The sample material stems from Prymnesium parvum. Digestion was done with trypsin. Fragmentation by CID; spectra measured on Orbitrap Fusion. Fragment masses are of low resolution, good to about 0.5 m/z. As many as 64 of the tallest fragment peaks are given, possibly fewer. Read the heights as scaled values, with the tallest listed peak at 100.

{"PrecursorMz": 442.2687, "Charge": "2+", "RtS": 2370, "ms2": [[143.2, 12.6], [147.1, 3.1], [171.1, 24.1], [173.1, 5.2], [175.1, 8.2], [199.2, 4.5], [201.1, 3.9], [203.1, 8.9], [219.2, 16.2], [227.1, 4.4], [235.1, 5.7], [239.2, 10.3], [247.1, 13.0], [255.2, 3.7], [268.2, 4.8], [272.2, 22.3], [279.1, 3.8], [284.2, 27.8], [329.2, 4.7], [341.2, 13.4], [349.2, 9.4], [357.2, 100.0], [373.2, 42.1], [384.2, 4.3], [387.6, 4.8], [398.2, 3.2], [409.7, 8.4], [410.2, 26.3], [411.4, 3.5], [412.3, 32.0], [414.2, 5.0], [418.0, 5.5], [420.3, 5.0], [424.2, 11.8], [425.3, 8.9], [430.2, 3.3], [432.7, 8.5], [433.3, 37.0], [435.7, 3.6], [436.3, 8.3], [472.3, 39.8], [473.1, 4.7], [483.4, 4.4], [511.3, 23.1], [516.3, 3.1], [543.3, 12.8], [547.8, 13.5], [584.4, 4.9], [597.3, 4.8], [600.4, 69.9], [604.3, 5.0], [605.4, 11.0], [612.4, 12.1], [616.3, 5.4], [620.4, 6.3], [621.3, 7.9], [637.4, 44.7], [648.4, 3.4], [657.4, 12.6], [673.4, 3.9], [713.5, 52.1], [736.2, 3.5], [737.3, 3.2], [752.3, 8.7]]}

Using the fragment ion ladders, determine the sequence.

The 2+ precursor at m/z 442.2687 corresponds to a neutral mass of 882.523 Da.

y ladder (C-terminus first), start = water + proton (19.018):
y1 175.1: +156.1 = R
y2 272.2: +97.1 = P
y3 373.2: +101.0 = T
y4 472.3: +99.1 = V
y5 543.3: +71.0 = A
y6 600.4: +57.1 = G
y7 713.5: +113.1 = L/I
Beyond the last y ion, up to the whole peptide (MH+): 170.0 = tentatively A + V, or G + L/I, order unknown

The b series goes from the N-terminus, and its starting value is a proton (1.007):
b2 171.1: +170.1 = tentatively A + V, or G + L/I, order unknown
b3 284.2: +113.1 = L/I
b4 341.2: +57.0 = G
b5 412.3: +71.1 = A
b6 511.3: +99.0 = V
b7 612.4: +101.1 = T
Subtract the last b ion from the whole peptide (MH+, less water): 253.1 = tentatively P + R, order unknown

From these steps alone: [170.1]LGAVTPR. Any L could be I.

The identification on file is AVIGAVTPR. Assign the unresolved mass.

170.1 Da is AV, whose residues add up to 170.106.
Its calculated mass is 882.529 Da, and the precursor gives 882.523.

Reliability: high, 99%
Peak labels: y_7++ = 357.2 | y_6 = 600.4 | y_7 = 713.5 | y_3 = 373.2 | y_4 = 472.3 | p-H2O++ = 433.3 | b_5 = 412.3 | b_3 = 284.2 | b_2 = 171.1 | b_6 = 511.3 | y_2 = 272.2 | b_4 = 341.2 | y_5 = 543.3 | a_2 = 143.2 | b_7 = 612.4 | y_1 = 175.1 | a_7 = 584.4 | a_6 = 483.4 | y_2-NH3 = 255.2